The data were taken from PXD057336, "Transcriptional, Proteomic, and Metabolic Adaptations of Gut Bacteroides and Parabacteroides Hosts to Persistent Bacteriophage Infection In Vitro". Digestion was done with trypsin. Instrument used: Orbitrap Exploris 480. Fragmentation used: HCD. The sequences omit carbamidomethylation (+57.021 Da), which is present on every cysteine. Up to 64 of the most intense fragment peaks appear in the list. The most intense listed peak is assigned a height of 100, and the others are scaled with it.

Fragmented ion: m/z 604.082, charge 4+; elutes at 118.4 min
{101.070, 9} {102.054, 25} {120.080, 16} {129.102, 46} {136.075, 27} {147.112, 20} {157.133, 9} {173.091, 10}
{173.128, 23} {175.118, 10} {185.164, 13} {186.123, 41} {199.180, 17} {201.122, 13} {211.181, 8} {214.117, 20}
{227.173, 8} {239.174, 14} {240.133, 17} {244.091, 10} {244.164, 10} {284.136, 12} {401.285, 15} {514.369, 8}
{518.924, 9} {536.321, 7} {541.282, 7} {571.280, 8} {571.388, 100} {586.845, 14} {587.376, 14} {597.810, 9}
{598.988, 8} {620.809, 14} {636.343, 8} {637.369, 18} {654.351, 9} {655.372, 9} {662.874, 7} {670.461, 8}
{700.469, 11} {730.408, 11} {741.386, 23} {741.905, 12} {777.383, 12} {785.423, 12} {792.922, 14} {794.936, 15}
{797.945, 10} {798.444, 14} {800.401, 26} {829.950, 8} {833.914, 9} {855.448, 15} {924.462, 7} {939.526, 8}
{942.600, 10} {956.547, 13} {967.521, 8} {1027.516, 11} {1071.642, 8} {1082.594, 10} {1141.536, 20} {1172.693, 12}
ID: EKPWITAENATTEELIAQIKK
Estimated confidence: confident
Modifications: none
Molecular formula: C108H177N27O35
Explained intensity: 27%
Backbone bonds with an ion: 10 of 20
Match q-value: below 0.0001
Precursor neutral mass: 2412.299 Da
Fragment ions: 101.070 Q immonium, 102.054 a1, 129.102 y1-H2O, 147.112 y1, 240.133 b2-H2O, 536.321 y9^2, 541.282 b4, 586.845 y10^2, 587.376 y5, 636.343 b5-H2O, 637.369 y11^2, 654.351 b5, 700.469 y6, 785.423 y14-H2O^2, 829.950 y15^2, 942.600 y8, 1071.642 y9, 1172.693 y10
Likely co-fragmented peptide: KLLDQGEAGDNVGLLLR/3 at m/z 604.34, with 175.118 y1, 401.285 y3, 514.369 y4, 571.388 y5, 655.372 b6, 670.461 y6, 855.448 b8, 956.547 y9